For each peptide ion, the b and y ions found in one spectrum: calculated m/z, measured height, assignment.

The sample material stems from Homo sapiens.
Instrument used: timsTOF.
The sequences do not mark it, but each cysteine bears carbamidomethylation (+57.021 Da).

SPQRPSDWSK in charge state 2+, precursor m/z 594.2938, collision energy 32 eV
768.36 / 100 <b7>, 420.22 / 61 <y3>, 719.34 / 44 <y6>, 234.14 / 42 <y2>,
875.44 / 38 <y7>, 653.34 / 18 <b6>, 1041.47 / 17 <b9>, 469.25 / 16 <b4>,
954.44 / 8 <b8>

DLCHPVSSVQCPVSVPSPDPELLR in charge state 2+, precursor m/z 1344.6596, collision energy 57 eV
839.46 / 100 <y7>, 389.15 / 52 <b3>, 627.38 / 49 <y5>, 995.46 / 44 <b9>,
526.21 / 34 <b4>, 1023.55 / 30 <y9>, 1283.55 / 18 <b11>, 1123.52 / 16 <b10>

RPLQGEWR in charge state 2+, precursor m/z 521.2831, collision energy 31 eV
681.37 / 100 <b6>, 361.20 / 84 <y2>, 552.33 / 77 <b5>, 788.40 / 51 <y6>,
495.30 / 48 <b4>, 867.45 / 47 <b7>, 547.26 / 38 <y4>, 675.32 / 31 <y5>,
885.46 / 30 <y7>, 367.25 / 28 <b3>

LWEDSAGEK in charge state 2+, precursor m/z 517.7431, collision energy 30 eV
333.18 / 100 <y3>, 921.39 / 73 <y8>, 759.33 / 54 <b7>, 735.32 / 51 <y7>,
606.27 / 50 <y6>, 491.25 / 41 <y5>

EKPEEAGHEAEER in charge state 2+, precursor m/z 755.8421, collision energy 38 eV
613.28 / 100 <b5>, 770.34 / 86 <y6>, 633.28 / 70 <y5>, 1078.48 / 62 <b10>,
504.24 / 57 <y4>, 827.36 / 57 <y7>, 1027.44 / 52 <y9>, 1156.49 / 45 <y10>,
304.16 / 34 <y2>, 684.32 / 22 <b6>, 1253.54 / 21 <y11>

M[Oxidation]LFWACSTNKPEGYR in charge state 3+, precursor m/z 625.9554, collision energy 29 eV
641.80 / 100 <y11^2>, 808.37 / 98 <y13^2>, 526.26 / 93 <y9^2>, 408.20 / 91 <b3>,
261.13 / 90 <b2>, 734.84 / 88 <y12^2>, 606.28 / 81 <y10^2>, 864.91 / 80 <y14^2>,
1282.58 / 79 <y11>, 863.44 / 50 <y7>, 749.39 / 45 <y6>, 665.31 / 40 <b5>,
621.30 / 37 <y5>, 912.37 / 25 <b7>

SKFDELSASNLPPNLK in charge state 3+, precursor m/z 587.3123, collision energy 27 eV
568.35 / 100 <y5>, 807.41 / 71 <b15^2>, 807.39 / 70 <b7>, 607.27 / 64 <b5>,
720.36 / 49 <b6>, 471.29 / 47 <y4>, 795.47 / 46 <y7>, 1079.50 / 34 <b10>,
681.43 / 32 <y6>, 882.50 / 32 <y8>, 878.43 / 21 <b8>

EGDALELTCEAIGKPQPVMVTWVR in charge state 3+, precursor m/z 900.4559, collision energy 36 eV
494.28 / 100 <y8^2>, 1164.12 / 63 <y20^2>, 755.93 / 62 <y13^2>, 699.39 / 62 <y12^2>,
986.51 / 59 <y17^2>, 1199.63 / 56 <y21^2>, 615.26 / 56 <b6>, 935.99 / 55 <y16^2>,
987.54 / 54 <y8>, 791.45 / 54 <y14^2>, 829.39 / 53 <b8>, 606.83 / 46 <y10^2>,
1107.57 / 46 <y19^2>, 890.49 / 45 <y7>, 855.97 / 40 <y15^2>, 791.42 / 37 <y6>,
1043.05 / 34 <y18^2>, 1212.66 / 31 <y10>, 373.14 / 30 <b4>, 486.22 / 30 <b5>,
561.31 / 28 <y4>, 1118.47 / 23 <b10>, 1115.60 / 19 <y9>, 1189.50 / 13 <b11>

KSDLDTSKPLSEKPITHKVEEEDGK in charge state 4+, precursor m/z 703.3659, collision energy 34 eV
586.28 / 100 <y10^2>, 651.33 / 88 <b12^2>, 919.98 / 83 <y16^2>, 863.44 / 74 <y15^2>,
939.50 / 70 <b17^2>, 755.40 / 69 <y13^2>, 559.27 / 67 <b5>, 805.36 / 53 <y7>,
1070.51 / 53 <y9>, 486.75 / 52 <b9^2>, 448.20 / 46 <y4>, 577.25 / 44 <y5>,
1171.56 / 40 <y10>, 933.45 / 34 <y8>, 691.35 / 31 <y12^2>, 875.45 / 27 <b8>,
706.29 / 23 <y6>, 660.32 / 18 <b6>, 968.50 / 16 <y17^2>

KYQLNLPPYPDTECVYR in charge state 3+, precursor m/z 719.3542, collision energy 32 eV
520.23 / 100 <y8^2>, 698.81 / 76 <y11^2>, 1299.57 / 63 <y10>, 429.25 / 62 <b7^2>,
942.40 / 58 <y7>, 597.28 / 54 <y4>, 650.29 / 47 <y10^2>, 414.19 / 47 <y6^2>,
760.44 / 44 <b6>, 827.37 / 43 <y6>, 932.95 / 43 <y15^2>, 726.32 / 42 <y5>,
647.35 / 41 <b5>, 338.18 / 37 <y2>, 1117.60 / 34 <b9>, 1039.45 / 33 <y8>,
477.77 / 32 <b8^2>, 857.49 / 25 <b7>, 1202.51 / 20 <y9>, 324.18 / 6 <b5^2>

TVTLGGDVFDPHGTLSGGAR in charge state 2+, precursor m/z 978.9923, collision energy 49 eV
560.32 / 100 <y6>, 644.33 / 80 <b7>, 890.46 / 64 <b9>, 302.17 / 55 <b3>,
529.30 / 51 <b6>, 360.20 / 46 <y4>, 718.38 / 44 <y8>, 855.44 / 33 <y9>,
952.50 / 33 <y10>, 472.28 / 31 <b5>, 743.39 / 28 <b8>, 447.23 / 27 <y5>,
1214.59 / 24 <y12>, 1005.49 / 23 <b10>